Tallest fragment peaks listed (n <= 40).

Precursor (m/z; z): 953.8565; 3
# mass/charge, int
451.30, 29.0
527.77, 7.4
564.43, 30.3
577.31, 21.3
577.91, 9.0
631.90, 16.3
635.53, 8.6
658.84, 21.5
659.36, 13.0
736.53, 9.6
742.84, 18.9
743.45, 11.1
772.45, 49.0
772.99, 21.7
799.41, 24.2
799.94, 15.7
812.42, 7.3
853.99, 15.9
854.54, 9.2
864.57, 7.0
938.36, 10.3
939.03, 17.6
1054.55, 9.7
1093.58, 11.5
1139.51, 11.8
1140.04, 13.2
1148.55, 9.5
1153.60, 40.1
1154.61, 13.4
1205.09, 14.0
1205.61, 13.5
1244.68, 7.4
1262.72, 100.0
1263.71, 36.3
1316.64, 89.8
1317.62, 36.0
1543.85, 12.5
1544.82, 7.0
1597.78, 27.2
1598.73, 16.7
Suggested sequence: (+304.21)-LSSAFDEVYPALPSDVQTAIK(+304.21)
Chance of being right: 90%
Other possibilities: none close
Mods: a TMTpro tag on the N-terminus and a TMTpro tag on K21 | Chemical formula: C118[13C]14H209N25[15N]4O40 | Theoretical neutral mass: 2858.5563 Da | Matched intensity: 82% | Bond coverage: 10 of 20 | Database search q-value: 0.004 | Species: Homo sapiens
Interpreted peaks: 451.30 y1 | 527.77 b7^2+ | 564.43 y2 | 577.31 b8^2+ | 631.90 y9^2+ | 635.53 y3 | 658.84 b9^2+ | 736.53 y4 | 742.84 b11^2+ | 772.45 y12^2+ | 799.41 b12^2+ | 853.99 y13^2+ | 864.57 y5 | 1054.55 b7 | 1139.51 b19-H2O^2+ | 1148.55 b19^2+ or y8-NH3 | 1153.60 b8 | 1154.61 b8 iso1 | 1205.09 b20^2+ | 1244.68 y9-H2O | 1262.72 y9 | 1263.71 y9 iso1 | 1316.64 b9 | 1317.62 b9 iso1 | 1543.85 y12 | 1544.82 y12 iso1 | 1597.78 b12 | 1598.73 b12 iso1

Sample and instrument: Sample organism: Homo sapiens. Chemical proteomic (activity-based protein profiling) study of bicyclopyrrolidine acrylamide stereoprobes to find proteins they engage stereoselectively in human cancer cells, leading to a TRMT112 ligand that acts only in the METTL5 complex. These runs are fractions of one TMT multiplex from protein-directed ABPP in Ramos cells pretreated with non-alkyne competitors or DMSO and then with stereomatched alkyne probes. Recorded for this sample: strain: Ramos; material: cells; extract: streptavidin enrichment of probe-labelled proteins (protein-directed ABPP); method: TMT multiplex, MS3, Orbitrap; multiplexed conditions: DMSO or competitors FWG-1A, FWG-1B, FWG-2A, FWG-2B (50 µM, 3 h) followed by alkyne probes FWG-3A, FWG-3B, FWG-4A, FWG-4B (10 µM, 1 h); fraction: 08. The proteins underwent trypsin digestion. The spectra were recorded with CID fragmentation. Low-resolution MS/MS; allow 0.5 m/z on fragment masses.